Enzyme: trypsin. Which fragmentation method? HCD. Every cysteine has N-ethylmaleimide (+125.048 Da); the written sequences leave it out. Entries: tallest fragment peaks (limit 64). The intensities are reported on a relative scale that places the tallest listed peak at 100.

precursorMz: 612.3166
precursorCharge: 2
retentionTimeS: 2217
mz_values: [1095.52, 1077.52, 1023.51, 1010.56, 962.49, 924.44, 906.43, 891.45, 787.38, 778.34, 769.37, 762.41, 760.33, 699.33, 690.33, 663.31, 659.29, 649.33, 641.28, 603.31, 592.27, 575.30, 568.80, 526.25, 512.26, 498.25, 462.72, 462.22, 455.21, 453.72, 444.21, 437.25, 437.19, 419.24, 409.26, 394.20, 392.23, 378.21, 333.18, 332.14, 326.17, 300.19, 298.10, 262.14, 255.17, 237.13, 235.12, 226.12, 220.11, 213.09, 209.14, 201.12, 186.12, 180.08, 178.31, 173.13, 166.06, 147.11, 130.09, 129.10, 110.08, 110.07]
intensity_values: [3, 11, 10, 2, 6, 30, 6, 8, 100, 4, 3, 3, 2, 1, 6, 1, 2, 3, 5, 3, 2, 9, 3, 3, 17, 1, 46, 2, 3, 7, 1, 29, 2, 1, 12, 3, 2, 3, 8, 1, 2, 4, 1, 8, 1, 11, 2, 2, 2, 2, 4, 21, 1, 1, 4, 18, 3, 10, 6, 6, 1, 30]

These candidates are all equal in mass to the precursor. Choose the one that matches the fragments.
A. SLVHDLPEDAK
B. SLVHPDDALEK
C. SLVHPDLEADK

C; SLVHPDLEADK.

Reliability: firm, 99%
Fragment assignments: 147.11 y1+ +K, 262.14 y2+ +D, 333.18 y3+ +A, 462.22 y4+ +E, 575.30 y5+ +L, 690.33 y6+ +D, 787.38 y7+ +P, 394.20 y7++, 924.44 y8+ +H, 462.72 y8++, 1023.51 y9+ +V, 512.26 y9++, 568.80 y10++ +L, 201.12 b2+ +SL, 300.19 b3+ +V, 437.25 b4+ +H, 649.33 b6+ +PD, 762.41 b7+ +L, 891.45 b8+ +E, 962.49 b9+ +A, 1077.52 b10+ +D, 129.10 y1-H2O+, 130.09 y1-NH3+, 444.21 y4-H2O+, 769.37 y7-H2O+, 906.43 y8-H2O+, 453.72 y8-H2O++, 419.24 b4-H2O+, 173.13 a2+, 409.26 a4+, 603.31 parent-H2O++, 209.14 internal-VH-CO, 213.09 internal-PD, 235.12 internal-HP, 237.13 internal-VH, 326.17 internal-PDL, 455.21 internal-PDLE, 526.25 internal-PDLEA, 641.28 internal-PDLEAD, 110.07 immonium H